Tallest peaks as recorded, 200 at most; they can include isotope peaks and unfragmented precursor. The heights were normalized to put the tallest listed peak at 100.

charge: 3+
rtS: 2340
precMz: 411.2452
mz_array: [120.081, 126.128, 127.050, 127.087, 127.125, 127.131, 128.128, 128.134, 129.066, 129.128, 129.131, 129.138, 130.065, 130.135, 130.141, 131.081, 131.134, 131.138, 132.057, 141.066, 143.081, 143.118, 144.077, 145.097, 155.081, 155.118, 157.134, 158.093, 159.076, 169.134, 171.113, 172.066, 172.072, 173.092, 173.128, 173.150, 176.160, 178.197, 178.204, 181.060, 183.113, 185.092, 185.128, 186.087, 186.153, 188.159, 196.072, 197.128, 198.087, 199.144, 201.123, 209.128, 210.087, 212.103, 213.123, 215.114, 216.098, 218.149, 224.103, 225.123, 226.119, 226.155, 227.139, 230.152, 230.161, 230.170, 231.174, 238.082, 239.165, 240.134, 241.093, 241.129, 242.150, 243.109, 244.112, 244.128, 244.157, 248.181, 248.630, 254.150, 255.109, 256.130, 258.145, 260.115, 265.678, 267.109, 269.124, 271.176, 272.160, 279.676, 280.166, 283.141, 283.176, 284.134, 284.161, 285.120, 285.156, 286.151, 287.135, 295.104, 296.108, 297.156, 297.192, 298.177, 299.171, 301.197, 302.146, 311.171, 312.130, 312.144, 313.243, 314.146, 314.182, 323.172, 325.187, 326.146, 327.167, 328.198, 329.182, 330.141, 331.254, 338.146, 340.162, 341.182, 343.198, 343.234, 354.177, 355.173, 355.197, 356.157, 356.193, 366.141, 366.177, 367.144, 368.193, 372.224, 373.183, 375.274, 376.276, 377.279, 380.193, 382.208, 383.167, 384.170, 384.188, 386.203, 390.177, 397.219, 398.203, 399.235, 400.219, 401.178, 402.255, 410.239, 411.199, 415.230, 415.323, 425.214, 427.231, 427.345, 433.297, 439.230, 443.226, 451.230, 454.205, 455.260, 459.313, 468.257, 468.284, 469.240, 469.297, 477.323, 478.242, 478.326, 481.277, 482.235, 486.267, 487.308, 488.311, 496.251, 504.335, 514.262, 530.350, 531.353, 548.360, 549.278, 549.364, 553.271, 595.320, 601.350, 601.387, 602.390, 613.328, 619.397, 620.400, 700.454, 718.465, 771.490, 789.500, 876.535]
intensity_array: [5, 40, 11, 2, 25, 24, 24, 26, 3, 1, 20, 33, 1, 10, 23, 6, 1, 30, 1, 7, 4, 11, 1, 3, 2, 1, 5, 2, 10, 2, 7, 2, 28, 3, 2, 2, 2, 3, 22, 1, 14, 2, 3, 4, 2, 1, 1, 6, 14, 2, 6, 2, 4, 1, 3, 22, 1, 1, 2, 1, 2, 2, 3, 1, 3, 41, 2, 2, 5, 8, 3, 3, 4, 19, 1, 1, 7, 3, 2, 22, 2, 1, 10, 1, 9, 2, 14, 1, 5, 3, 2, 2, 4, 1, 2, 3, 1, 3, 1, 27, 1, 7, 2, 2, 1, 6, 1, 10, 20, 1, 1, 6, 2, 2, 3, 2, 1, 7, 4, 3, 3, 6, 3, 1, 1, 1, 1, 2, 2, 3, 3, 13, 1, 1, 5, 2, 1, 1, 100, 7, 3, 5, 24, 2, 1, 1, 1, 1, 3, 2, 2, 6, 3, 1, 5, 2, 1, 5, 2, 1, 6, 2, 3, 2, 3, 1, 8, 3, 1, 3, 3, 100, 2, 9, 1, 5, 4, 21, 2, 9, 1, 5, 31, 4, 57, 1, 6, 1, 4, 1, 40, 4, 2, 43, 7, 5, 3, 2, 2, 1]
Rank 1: GGGALSAVAATK[TMT6plex] (99%)
Modified residues: a TMT 6/10/11-plex tag on K12
Formula: C50[13C]4H95N14[15N]O17
Matched intensity: 70%
Cleavages seen: 9 of 11
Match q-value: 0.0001
Peak labels: 376.276 y1 | 477.323 y2 | 548.360 y3 | 619.397 y4 | 230.170 cleaved tag | 126.128 reporter ion | 601.387 y4-H2O | 129.138 reporter ion | 530.350 y3-H2O | 131.138 reporter ion | 172.072 b3 | 128.134 reporter ion | 127.125 reporter ion | 127.131 reporter ion | 128.128 reporter ion | 130.141 reporter ion | 254.150 int(ALS-H2O) | 215.114 a4 | 129.131 reporter ion | 243.109 b4 | 183.113 int(LS-H2O) | 143.118 int(AV-CO) | 159.076 int(SA) | 130.135 reporter ion | 258.145 int(SAV) | 265.678 y3-H2O^2 | 478.326 y2+i | 496.251 b7-H2O | 240.134 int(SAV-H2O) | 459.313 y2-H2O | 620.400 y4+i | 328.198 a5 | 377.279 y1+i | 141.066 int(SA-H2O) | 171.113 int(AV) | 131.081 int(SA-CO) | 201.123 int(LS) | 549.364 y3+i | 301.197 y4-H2O^2 | 700.454 y5-H2O | 514.262 b7 | 425.214 b6-H2O | 272.160 int(ALS) | 157.134 int(AL-CO) | 239.165 y2^2 | 329.182 int(GALS) | 531.353 y3-H2O+i | 143.081 int(AA) | 602.390 y4-H2O+i | 186.087 int(GGA) | 242.150 int(GAL) | 486.267 a7 | 595.320 b8-H2O | 356.193 b5 | 145.097 int(AT-CO) | 185.128 int(AL) | 129.066 int(GA) | 230.161 y2-H2O^2 | 173.092 int(AT) | 443.226 b6 | 718.465 y5 | 771.490 y6-H2O | 226.119 int(AAT-H2O) | 613.328 b8 | 415.230 a6 | 173.128 int(LS-CO) | 231.174 cleaved tag+i | 789.500 y6 | 155.081 int(AT-H2O) | 299.171 int(GGAL) | 244.128 int(AAT) | 131.134 reporter ion | 129.128 reporter ion | 144.077 a3 | 876.535 y7 | 343.198 int(ALSA) | 244.112 b4+i

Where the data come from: In terms of species, the sample is from Mus musculus. Sample details: run type: fraction series; material: liver; genotype: Hlcs floxed; time: 24 h fasted; tmt mix: eGFP-injected control and iCre-injected Hlcs liver knockout; fraction: 17. Proteolytic enzyme: trypsin. The spectra come from Orbitrap Fusion Lumos, and fragmentation was by HCD.